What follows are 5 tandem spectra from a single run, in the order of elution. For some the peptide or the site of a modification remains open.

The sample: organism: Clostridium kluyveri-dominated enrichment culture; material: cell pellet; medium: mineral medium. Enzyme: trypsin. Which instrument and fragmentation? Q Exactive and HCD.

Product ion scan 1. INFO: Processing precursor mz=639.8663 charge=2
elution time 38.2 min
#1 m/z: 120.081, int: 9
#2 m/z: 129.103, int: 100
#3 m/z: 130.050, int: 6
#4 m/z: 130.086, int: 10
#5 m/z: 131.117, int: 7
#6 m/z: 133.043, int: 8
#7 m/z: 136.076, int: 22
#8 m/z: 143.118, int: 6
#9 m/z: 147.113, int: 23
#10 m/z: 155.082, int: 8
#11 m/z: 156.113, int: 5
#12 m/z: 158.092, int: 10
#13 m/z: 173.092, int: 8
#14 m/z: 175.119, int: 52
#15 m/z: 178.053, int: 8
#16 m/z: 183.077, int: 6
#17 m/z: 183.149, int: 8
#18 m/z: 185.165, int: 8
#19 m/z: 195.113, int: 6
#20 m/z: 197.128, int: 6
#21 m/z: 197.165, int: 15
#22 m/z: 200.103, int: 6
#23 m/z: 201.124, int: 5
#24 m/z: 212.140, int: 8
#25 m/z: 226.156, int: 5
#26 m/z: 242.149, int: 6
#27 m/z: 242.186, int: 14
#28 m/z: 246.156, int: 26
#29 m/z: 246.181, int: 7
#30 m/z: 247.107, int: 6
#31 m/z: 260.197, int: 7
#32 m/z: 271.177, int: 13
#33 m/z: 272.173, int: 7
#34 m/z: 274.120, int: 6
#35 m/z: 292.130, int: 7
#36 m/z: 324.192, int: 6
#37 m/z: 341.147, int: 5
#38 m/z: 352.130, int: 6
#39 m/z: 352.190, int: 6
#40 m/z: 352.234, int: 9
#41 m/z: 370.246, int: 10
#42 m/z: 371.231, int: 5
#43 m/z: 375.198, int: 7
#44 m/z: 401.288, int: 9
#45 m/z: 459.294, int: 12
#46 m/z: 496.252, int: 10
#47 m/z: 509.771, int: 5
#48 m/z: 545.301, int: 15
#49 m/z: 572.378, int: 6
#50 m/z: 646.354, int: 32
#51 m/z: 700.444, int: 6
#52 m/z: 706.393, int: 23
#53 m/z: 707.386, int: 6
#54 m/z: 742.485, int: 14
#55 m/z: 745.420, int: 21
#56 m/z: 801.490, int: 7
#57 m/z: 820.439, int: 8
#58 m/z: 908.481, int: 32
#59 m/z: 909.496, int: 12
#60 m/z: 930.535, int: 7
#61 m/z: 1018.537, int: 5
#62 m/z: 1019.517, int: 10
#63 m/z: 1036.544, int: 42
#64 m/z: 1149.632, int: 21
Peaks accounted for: 175.12 [y1 +R]; 246.16 [y2 +A]; 375.20 [y3 +E]; 545.30 [y5 +GI]; 646.35 [y6 +T]; 745.42 [y7 +V]; 908.48 [y8 +Y]; 1036.54 [y9 +Q]; 1149.63 [y10 +I]; 242.19 [b2 +KI]; 370.25 [b3 +Q]; 158.09 [y1-NH3]; 1018.54 [y9-H2O]; 1019.52 [y9-NH3]; 509.77 [y9-H2O 2+]; 352.23 [b3-H2O]; 201.12 [internal VT]; 242.15 [internal IQ]; 292.13 [internal QY]; 371.23 [internal VTGI]; 136.08 [Y immonium]
Best match: KIQYVTGIEAR as its M+1 isotope
Estimated probability: 0.99
Modified residues: none | Stretches of unproven order: G7-I8

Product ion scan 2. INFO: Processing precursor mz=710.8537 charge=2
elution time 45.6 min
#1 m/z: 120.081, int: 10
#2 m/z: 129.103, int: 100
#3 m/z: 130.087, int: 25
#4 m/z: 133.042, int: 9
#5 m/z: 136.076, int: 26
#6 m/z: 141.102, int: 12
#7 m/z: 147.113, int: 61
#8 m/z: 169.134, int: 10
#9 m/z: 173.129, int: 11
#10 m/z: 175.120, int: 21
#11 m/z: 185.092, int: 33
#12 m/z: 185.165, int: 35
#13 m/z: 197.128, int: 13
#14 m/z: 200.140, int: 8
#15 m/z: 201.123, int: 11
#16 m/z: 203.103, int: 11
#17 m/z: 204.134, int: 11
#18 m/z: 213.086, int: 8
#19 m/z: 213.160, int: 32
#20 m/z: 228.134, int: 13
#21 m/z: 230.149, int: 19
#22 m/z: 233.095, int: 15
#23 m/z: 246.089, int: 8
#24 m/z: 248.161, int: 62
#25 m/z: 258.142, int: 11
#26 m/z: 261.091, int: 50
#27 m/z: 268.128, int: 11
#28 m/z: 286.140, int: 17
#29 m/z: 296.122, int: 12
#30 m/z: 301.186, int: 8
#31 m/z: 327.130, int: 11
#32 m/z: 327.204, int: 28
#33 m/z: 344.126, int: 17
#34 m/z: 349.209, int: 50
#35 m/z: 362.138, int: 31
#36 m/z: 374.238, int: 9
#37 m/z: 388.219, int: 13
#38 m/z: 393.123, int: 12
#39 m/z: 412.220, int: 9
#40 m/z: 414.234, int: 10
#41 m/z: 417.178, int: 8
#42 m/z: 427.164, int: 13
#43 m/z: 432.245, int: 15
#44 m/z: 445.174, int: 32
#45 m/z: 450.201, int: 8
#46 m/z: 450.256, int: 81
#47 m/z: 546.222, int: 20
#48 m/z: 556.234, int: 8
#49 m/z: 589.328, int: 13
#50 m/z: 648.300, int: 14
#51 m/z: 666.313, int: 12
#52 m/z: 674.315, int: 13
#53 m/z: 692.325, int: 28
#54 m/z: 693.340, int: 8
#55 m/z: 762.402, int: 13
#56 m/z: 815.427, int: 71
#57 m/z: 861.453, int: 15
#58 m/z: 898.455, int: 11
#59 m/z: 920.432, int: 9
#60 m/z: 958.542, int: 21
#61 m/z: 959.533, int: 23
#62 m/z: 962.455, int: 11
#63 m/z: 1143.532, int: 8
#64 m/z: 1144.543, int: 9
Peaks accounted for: 147.11 [y1 +K]; 374.24 [y3 +NI]; 589.33 [y5 +SQ]; 815.43 [y7 +PE]; 962.46 [y8 +M(ox)]; 213.16 [b2 +VL]; 327.20 [b3 +N]; 129.10 [y1-H2O]; 130.09 [y1-NH3]; 185.17 [a2]; 556.23 [internal PESQN]
Best match: VLNMM(ox)PESQNIK as its M+1 isotope
Estimated probability: 0.95
Runners-up: VLNM(ox)MPESQNIK as its M+1 isotope (0.05)
These differ only in where the modification sits.
Modified residues: oxidation on M5 | Stretches of unproven order: V1-L2, P6-E7, S8-Q9, N10-I11

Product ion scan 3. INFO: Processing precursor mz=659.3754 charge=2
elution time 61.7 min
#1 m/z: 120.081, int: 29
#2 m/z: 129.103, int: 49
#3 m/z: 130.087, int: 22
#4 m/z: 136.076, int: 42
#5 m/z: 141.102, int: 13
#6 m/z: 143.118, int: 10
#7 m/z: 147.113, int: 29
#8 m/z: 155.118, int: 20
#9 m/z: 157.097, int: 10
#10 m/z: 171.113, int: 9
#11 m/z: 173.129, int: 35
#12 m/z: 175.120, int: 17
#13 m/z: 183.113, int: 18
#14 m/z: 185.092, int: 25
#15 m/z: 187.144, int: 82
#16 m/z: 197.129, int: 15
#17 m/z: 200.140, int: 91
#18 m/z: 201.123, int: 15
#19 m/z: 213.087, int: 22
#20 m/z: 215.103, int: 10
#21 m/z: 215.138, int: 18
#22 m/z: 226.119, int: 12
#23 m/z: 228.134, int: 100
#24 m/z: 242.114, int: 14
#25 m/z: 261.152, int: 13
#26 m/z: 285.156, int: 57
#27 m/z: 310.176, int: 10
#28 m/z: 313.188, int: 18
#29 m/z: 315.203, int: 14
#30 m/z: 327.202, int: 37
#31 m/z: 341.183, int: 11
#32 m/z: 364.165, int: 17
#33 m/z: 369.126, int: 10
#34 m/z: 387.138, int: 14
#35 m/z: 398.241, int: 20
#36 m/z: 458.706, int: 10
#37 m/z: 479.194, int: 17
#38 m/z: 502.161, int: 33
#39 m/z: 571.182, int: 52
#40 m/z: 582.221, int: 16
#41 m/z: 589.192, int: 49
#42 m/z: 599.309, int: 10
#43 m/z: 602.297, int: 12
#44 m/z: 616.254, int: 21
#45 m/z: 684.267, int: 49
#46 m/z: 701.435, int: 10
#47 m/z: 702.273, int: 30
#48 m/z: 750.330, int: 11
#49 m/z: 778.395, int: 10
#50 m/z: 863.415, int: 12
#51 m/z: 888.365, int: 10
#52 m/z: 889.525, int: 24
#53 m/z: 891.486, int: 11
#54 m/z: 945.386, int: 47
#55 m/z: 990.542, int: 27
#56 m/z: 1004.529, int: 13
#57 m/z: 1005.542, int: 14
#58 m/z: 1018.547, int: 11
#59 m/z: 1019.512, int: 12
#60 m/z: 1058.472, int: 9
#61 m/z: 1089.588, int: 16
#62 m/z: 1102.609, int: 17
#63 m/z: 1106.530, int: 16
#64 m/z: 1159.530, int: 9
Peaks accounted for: 147.11 [y1 +K]; 261.15 [y2 +N]; 778.40 [y7]; 891.49 [y8 +I]; 990.54 [y9 +V]; 228.13 [b2 +NL]; 327.20 [b3 +V]; 129.10 [y1-H2O]; 130.09 [y1-NH3]; 310.18 [b3-NH3]; 200.14 [a2]
Best match: NLVVIDSTTINK as its M+1 isotope
Estimated probability: 0.99
Modified residues: none | Stretches of unproven order: N1-L2, D6-I10

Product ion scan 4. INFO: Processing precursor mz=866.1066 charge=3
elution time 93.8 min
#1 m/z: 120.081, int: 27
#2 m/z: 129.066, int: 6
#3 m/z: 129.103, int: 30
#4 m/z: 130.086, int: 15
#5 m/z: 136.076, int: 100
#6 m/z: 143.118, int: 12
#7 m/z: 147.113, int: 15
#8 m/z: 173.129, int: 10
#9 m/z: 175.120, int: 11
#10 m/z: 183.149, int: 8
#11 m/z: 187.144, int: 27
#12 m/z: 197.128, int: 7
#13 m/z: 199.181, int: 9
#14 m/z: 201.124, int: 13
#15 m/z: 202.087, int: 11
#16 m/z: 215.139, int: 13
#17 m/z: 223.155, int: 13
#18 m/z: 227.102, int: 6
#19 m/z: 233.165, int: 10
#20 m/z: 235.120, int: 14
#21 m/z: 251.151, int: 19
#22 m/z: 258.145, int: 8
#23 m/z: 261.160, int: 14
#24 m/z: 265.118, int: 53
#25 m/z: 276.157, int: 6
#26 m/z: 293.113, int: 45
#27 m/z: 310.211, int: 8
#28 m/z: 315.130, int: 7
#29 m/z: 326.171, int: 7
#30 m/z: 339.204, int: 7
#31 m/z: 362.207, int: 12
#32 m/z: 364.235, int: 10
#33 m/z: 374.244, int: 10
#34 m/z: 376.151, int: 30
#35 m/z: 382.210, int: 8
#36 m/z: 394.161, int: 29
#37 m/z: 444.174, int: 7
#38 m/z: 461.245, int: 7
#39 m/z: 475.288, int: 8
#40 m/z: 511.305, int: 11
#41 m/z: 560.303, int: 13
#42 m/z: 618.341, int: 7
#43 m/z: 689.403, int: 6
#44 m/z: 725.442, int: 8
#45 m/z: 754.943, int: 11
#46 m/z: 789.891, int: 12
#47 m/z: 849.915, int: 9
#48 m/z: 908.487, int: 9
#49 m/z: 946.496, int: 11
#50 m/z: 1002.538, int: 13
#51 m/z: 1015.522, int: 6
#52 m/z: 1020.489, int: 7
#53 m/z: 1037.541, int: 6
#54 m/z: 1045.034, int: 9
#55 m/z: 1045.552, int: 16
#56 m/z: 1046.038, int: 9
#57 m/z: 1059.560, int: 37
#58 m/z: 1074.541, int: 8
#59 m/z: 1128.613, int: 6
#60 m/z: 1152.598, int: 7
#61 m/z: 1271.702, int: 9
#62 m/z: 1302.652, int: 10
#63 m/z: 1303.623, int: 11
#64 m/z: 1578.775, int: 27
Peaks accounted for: 147.11 [y1 +K]; 276.16 [y2 +E]; 560.30 [y5 +ANV]; 908.49 [y8 +GYK]; 1037.54 [y9 +E]; 1578.78 [y14]; 789.89 [y14 2+]; 1045.03 [y18 2+]; 293.11 [b2 +YE]; 394.16 [b3 +T]; 129.10 [y1-H2O]; 130.09 [y1-NH3]; 258.15 [y2-H2O]; 1020.49 [y9-NH3]; 849.92 [y15-NH3 2+]; 376.15 [b3-H2O]; 265.12 [a2]; 173.13 [internal SL-CO]; 187.14 [internal TI-CO]; 197.13 [internal TI-H2O]; 201.12 [internal SL]; 215.14 [internal TI]; 223.16 [internal LH-CO]; 233.17 [internal IF-CO]; 235.12 [internal HP]; 251.15 [internal LH]; 261.16 [internal IF]; 362.21 [internal TIF]; 364.24 [internal ILH]; 374.24 [internal IFI]; 511.31 [internal FILH]; 120.08 [F immonium]; 136.08 [Y immonium]
Best match: YETIFILHPSLDEEGYKANVEK as its M+1 isotope
Estimated probability: 0.90
Modified residues: none | Stretches of unproven order: Y1-E2, F5-H8, P9-E13, G15-K17, A18-V20

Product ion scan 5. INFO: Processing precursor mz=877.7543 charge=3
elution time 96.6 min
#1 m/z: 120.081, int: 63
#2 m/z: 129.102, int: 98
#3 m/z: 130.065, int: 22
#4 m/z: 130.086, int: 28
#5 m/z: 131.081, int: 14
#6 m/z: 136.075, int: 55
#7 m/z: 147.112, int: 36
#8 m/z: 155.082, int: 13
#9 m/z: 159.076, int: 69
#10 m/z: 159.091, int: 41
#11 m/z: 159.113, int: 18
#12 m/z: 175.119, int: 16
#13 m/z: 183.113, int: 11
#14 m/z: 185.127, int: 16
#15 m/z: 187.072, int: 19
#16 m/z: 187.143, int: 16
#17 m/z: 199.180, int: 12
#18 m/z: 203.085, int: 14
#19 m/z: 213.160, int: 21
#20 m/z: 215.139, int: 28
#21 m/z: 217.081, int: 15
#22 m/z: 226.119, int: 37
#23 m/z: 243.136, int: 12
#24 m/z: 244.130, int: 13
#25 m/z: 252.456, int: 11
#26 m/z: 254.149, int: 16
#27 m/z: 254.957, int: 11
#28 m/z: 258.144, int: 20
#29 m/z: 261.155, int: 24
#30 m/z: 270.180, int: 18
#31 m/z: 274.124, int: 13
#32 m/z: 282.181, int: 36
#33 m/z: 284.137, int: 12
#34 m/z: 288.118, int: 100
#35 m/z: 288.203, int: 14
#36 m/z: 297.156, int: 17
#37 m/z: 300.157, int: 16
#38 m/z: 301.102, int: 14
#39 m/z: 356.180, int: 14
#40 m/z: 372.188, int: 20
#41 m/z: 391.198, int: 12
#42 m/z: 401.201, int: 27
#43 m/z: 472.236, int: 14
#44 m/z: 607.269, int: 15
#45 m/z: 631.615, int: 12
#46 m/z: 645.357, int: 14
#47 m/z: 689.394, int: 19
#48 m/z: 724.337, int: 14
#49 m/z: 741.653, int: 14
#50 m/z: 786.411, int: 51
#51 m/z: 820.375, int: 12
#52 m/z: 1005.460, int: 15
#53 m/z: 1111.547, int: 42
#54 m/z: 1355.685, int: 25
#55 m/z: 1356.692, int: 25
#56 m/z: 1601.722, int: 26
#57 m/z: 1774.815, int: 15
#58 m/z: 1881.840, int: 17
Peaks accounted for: 147.11 [y1 +K]; 261.16 [y2 +N]; 131.08 [y2 2+]; 786.41 [y6]; 1111.55 [y9 +PNN]; 1601.72 [y13]; 159.08 [b2 +TG]; 288.12 [b3 +E]; 401.20 [b4 +I]; 129.10 [y1-H2O]; 130.09 [y1-NH3]; 244.13 [y2-NH3]; 372.19 [y3-H2O]; 243.14 [y4-H2O 2+]; 136.08 [Y immonium]; 159.09 [W immonium]
Best match: TGEILAMANKPDYDPNNPWIENK as its M+1 isotope
Estimated probability: 0.70
Runners-up: TGEILAMAN(deam)KPDYDPNNPWIENK (0.20)
Deamidation and a 13C precursor both add about 1 Da.